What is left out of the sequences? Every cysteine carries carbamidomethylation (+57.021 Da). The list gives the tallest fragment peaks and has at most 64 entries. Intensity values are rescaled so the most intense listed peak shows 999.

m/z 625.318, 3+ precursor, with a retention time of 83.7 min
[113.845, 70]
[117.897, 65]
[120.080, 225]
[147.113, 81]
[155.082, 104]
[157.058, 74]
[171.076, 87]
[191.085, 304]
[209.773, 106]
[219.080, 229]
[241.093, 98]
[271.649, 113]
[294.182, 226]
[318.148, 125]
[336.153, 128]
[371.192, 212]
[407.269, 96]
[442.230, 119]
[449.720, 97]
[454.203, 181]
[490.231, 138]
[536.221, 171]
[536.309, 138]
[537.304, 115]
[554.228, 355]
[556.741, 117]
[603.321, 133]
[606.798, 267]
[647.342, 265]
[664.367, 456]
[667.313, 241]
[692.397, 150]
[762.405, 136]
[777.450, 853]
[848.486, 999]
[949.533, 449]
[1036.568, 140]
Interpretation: M(+15.99)ASTFIGNSTAIQELFK
Est. probability: 70%
Alternatives: M(+15.99)ASTFIGNSTAIQEIFK - 25%
Fragment assignments (best match): {"y7": 848.486, "y6": 777.450, "y5": 664.367, "y8": 949.533, "b5": 554.228, "a2": 191.085, "y5-NH3": 647.342, "b6": 667.313, "b2": 219.080, "y2": 294.182, "F immonium": 120.080, "internal IQE": 371.192, "b5-H2O": 536.221, "y9": 1036.568, "b5-CH4SO": 490.231, "y4": 536.309, "internal STF": 336.153, "internal STF-H2O": 318.148, "internal AIQE": 442.230, "b2-CH4SO": 155.082, "y3": 407.269, "y1": 147.113}

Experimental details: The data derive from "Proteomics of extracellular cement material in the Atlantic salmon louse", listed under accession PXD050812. The sample analysed here came from Lepeophtheirus salmonis. Sample conditions: material: cement (egg string material); time: adult female; extract: SDS-PAGE gel band at 100 kDa. Proteolysis was carried out with trypsin. The measurements used Orbitrap Eclipse as the mass spectrometer and HCD for fragmentation.